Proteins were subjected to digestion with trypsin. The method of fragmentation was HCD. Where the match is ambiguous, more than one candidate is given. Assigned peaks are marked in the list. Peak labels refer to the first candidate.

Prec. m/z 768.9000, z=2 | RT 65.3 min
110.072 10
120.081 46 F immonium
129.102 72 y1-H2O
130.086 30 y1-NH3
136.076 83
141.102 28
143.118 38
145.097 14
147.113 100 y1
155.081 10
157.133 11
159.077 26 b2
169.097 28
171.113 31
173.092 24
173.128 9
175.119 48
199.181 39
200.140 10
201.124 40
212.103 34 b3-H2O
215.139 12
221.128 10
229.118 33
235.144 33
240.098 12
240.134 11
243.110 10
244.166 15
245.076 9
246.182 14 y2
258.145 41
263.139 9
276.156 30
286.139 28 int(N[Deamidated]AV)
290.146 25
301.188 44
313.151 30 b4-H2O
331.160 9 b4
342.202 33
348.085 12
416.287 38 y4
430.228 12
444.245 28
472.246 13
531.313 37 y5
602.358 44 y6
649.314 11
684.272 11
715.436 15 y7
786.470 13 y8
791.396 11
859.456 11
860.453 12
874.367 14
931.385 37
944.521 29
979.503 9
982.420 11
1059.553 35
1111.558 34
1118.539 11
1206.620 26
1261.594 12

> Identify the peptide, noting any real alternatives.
{"GTATFDGTAIAN[Deamidated]AVVK": "near certain, 99%"}

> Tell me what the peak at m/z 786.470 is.
The signal at m/z 786.470 corresponds to y8, namely the last 8 residues (AIANAVVK), charge 1+.

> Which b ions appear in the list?
b2 and b4.